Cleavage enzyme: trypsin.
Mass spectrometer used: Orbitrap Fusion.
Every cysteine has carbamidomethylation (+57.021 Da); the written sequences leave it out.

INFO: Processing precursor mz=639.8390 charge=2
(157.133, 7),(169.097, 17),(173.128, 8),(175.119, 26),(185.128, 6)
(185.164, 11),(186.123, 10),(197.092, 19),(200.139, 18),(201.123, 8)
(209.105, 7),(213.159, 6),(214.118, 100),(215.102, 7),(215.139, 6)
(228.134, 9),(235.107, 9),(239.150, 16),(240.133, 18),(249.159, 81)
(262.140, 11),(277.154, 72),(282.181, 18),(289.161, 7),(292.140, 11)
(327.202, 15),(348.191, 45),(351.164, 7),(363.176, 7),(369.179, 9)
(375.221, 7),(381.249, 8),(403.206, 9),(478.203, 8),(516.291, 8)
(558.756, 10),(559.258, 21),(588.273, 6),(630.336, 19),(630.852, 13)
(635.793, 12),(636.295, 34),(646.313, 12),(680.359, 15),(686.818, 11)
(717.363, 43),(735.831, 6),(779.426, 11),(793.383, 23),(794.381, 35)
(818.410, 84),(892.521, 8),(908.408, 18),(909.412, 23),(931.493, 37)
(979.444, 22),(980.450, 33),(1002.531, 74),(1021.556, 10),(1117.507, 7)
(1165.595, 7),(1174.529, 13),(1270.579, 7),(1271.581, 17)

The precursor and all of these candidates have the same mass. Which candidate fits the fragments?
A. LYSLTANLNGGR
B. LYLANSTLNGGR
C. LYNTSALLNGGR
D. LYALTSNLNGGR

Option: D; peptide: LYALTSNLNGGR. How many b and y ions does each candidate match? 8 for A, 8 for B, 7 for C and 12 for D.

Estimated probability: 90%
What each peak is:
y1: 175.119
y3: 289.161
y4: 403.206
y5: 516.291
y6: 630.336
y7: 717.363
y8: 818.410
y9: 931.493
y10: 1002.531
y11: 1165.595
b2: 277.154
b3: 348.191
a2: 249.159
int(AL-CO): 157.133
int(AL): 185.128
int(NL-CO): 200.139
int(LT): 215.139
int(NL): 228.134
int(YA): 235.107